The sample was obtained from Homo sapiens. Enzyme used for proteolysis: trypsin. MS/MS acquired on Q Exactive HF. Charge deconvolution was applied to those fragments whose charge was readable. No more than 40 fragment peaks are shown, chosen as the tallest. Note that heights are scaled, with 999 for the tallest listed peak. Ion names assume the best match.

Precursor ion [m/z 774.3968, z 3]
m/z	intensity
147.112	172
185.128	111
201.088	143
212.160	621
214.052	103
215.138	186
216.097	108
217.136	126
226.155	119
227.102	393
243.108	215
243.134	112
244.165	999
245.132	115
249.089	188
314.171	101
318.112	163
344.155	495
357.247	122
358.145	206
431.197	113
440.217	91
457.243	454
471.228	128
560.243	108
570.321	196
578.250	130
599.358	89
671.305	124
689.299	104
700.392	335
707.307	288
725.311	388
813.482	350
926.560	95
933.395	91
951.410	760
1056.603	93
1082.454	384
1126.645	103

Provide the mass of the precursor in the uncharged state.
2320.169 Da, i.e. (m/z − 1.00728) × 3.

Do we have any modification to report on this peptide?
Yes, it bears oxidation on M2.

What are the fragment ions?
ion	m/z
y1	147.112
y2	244.165
y3	357.247
y5	599.358
y6	700.392
y7	813.482
y8	926.560
y10	1126.645
b2	249.089
b5	578.250
b6	725.311
b8	951.410
b9	1082.454
y2-H2O	226.155
b3-H2O	318.112
b4-H2O	431.197
b5-H2O	560.243
b6-H2O	707.307
b8-H2O	933.395
LA internal	185.128
AE internal	201.088
IT internal	215.138
TN internal	216.097
ML-CO internal	217.136
PE internal	227.102
NQ internal	243.108
IE internal	243.134
ML internal	245.132
LAE internal	314.171
TNQ internal	344.155
PEM internal	358.145
ITNQ internal	457.243
PEML internal	471.228
PEMLAE internal	671.305

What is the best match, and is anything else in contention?
TM(ox)SIEFPEMLAEIITNQIPK
Reliability: 0.99
Close rivals: nothing close

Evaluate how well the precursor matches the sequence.
A theoretical m/z of 774.3971 puts the error at -0.4 ppm.

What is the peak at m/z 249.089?
m/z 249.089 corresponds to b2, i.e. the first 2 residues (TM), charge 1+.

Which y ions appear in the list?
y1, y2, y3, y5, y6, y7, y8 and y10.